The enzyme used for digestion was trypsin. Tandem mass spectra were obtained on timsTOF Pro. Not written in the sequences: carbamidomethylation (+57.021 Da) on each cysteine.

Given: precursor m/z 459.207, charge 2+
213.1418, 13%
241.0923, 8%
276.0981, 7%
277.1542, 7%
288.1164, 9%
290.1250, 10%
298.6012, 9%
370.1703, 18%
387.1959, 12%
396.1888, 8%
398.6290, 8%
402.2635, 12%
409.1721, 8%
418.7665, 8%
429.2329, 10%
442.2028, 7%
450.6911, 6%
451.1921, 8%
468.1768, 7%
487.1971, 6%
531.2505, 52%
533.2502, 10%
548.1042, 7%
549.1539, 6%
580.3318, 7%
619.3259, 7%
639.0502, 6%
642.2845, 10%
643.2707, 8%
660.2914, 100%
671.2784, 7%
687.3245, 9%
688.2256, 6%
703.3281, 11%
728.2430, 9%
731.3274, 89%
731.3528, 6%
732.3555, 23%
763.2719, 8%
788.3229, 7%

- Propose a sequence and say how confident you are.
  WAEGSPDR - near certain

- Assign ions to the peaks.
  370.17 = y(3)-NH3, 387.20 = y(3), 450.69 = precursor-NH3++, 531.25 = y(5), 642.28 = y(6)-H2O, 643.27 = y(6)-NH3, 660.29 = y(6), 731.33 = y(7)

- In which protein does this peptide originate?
  Methionine--tRNA ligase (metG, B8H5U4), residues 273 to 280.